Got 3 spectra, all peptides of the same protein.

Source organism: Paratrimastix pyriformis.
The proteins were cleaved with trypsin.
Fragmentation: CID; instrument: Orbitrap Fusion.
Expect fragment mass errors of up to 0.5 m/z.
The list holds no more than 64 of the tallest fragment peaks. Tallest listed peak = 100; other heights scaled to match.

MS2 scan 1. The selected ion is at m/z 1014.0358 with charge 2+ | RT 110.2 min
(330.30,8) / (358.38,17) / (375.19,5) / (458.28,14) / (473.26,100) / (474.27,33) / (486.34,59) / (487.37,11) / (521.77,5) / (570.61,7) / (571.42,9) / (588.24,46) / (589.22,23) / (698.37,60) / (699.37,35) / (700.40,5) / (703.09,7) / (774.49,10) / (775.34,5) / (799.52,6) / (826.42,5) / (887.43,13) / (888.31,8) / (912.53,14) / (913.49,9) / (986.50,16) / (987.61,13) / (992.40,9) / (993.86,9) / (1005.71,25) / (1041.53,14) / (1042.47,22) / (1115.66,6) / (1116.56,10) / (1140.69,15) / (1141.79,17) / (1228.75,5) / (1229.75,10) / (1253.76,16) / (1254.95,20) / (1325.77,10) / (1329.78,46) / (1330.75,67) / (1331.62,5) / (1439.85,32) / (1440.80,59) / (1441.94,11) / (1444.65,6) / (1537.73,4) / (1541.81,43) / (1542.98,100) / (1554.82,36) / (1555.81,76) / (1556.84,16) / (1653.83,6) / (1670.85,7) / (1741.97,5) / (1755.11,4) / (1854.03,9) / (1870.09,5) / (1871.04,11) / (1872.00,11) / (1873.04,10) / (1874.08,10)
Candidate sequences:
1. (+229.16)-GAQPDTLEVLADDGAAVR (0.99)
Ion assignments:
| m/z | ion |
|---|---|
| 473.26 | y5 |
| 588.24 | y6 |
| 774.49 | y8 |
| 887.43 | y9 |
| 986.50 | y10 |
| 1115.66 | y11 |
| 1228.75 | y12 |
| 1329.78 | y13 |
| 1444.65 | y14 |
| 1541.81 | y15 |
| 358.38 | b2 |
| 486.34 | b3 |
| 698.37 | b5 |
| 799.52 | b6 |
| 912.53 | b7 |
| 1041.53 | b8 |
| 1140.69 | b9 |
| 1253.76 | b10 |
| 1439.85 | b12 |
| 1554.82 | b13 |
| 571.42 | y6-NH3 |
| 826.42 | y16-H2O^2+ |
| 1537.73 | b13-NH3 |
| 330.30 | a2 |
| 458.28 | a3 |
| 474.27 | y5 isotope |
| 487.37 | b3 isotope |
| 589.22 | y6 isotope |
| 699.37 | b5 isotope |
| 775.34 | y8 isotope |
| 888.31 | y9 isotope |
| 913.49 | b7 isotope |

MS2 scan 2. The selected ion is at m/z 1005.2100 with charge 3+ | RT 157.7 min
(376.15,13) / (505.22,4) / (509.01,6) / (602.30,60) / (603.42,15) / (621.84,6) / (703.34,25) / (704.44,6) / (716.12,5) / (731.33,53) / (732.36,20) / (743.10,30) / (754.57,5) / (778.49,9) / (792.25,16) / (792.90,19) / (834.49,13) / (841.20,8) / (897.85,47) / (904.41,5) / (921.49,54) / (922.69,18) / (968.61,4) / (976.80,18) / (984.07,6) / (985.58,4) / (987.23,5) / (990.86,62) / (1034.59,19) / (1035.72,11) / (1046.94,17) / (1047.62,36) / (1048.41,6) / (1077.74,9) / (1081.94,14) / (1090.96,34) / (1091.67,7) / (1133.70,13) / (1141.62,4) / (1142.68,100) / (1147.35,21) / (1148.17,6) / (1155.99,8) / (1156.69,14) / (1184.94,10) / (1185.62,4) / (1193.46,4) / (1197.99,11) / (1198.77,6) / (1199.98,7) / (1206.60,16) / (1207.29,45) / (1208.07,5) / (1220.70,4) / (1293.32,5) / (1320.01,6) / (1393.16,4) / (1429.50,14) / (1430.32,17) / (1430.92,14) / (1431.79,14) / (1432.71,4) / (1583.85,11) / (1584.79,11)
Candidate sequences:
1. (+229.16)-SLWDERPELEVPLWISMTPEK(+229.16) (0.99)
Ion assignments:
| m/z | ion |
|---|---|
| 376.15 | y1 |
| 505.22 | y2 |
| 602.30 | y3 |
| 703.34 | y4 |
| 834.49 | y5 |
| 921.49 | y6 |
| 1034.59 | y7 |
| 1220.70 | y8 |
| 716.12 | y10^2+ |
| 1077.74 | y16^2+ |
| 731.33 | b4 |
| 621.84 | b8^2+ |
| 743.10 | b10^2+ |
| 1583.85 | b11 |
| 792.90 | b11^2+ |
| 841.20 | b12^2+ |
| 897.85 | b13^2+ |
| 990.86 | b14^2+ |
| 1046.94 | b15^2+ |
| 1090.96 | b16^2+ |
| 1155.99 | b17^2+ |
| 1206.60 | b18^2+ |
| 904.41 | y6-NH3 |
| 603.42 | y3 isotope |
| 704.44 | y4 isotope |
| 732.36 | b4 isotope |
| 922.69 | y6 isotope |
| 1035.72 | y7 isotope |
| 1584.79 | b11 isotope |

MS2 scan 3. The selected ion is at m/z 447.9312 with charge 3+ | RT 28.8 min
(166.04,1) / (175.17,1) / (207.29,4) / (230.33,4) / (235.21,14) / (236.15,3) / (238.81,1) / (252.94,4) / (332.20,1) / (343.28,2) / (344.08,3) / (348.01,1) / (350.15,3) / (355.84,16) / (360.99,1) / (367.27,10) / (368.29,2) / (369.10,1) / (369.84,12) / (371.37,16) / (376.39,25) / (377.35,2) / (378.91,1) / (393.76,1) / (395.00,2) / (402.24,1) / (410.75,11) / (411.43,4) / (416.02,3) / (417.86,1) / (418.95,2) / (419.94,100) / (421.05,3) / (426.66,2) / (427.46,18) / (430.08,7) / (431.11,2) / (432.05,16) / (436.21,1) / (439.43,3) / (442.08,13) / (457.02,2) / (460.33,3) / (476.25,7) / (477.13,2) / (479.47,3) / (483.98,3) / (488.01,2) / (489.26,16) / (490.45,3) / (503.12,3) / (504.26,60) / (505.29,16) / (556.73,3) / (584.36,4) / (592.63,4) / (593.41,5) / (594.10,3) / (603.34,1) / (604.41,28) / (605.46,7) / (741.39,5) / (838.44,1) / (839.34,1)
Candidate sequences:
1. (+229.16)-HHPHDLK(+229.16) (0.99)
Ion assignments:
| m/z | ion |
|---|---|
| 376.39 | y1 |
| 489.26 | y2 |
| 604.41 | y3 |
| 741.39 | y4 |
| 371.37 | y4^2+ |
| 419.94 | y5^2+ |
| 367.27 | b1 |
| 504.26 | b2 |
| 369.84 | b4^2+ |
| 427.46 | b5^2+ |
| 483.98 | b6^2+ |
| 410.75 | y5-H2O^2+ |
| 476.25 | a2 |
| 442.08 | parent-H2O^3+ |
| 368.29 | b1 isotope |
| 377.35 | y1 isotope |
| 490.45 | y2 isotope |
| 505.29 | b2 isotope |
| 605.46 | y3 isotope |

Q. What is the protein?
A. Methionine synthase (PAPYR_5128, A0ABQ8UIL1).

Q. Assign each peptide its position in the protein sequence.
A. HHPHDLK (49-55), SLWDERPELEVPLWISMTPEK (197-217), GAQPDTLEVLADDGAAVR (1032-1049).

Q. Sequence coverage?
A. A total of 46 of 1103 residues (4%).